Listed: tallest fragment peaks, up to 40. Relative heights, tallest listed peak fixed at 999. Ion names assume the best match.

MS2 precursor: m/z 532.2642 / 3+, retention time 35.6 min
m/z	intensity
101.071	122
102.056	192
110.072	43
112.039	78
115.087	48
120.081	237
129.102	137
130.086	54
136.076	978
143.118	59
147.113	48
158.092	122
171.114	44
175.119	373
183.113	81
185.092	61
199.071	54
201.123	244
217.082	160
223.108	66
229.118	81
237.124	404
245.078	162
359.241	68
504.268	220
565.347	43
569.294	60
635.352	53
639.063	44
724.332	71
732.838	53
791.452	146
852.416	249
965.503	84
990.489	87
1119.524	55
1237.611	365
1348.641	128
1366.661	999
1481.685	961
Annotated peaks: 102.056 = immonium E | 120.081 = immonium F | 158.092 = y1-NH3 | 175.119 = y1 | 199.071 = internal ES-H2O | 201.123 = a2 | 217.082 = internal ES | 229.118 = b2 | 245.078 = internal DE | 359.241 = y3 | 504.268 = y8++ | 635.352 = y5 | 732.838 = y12-NH3++ | 791.452 = y6 | 1237.611 = y10 | 1348.641 = y11-H2O | 1366.661 = y11 | 1481.685 = y12
Match: LDETESERFELAR
Chance of being right: 0.99
Alternatives: none in contention
Molecular formula: C67H107N19O26; Precursor error: +4.6 ppm; Intensity explained: 61%; Cleavages seen: 8 of 12; Protein match: Transcriptional regulator (TPE_0037, S5ZR81); Residues: 171-183; Neutral mass: 1593.771 Da

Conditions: Recorded for this sample: organism: Treponema pedis; material: cell pellet. Protein digestion was performed with trypsin. The instrument in this experiment was Q Exactive.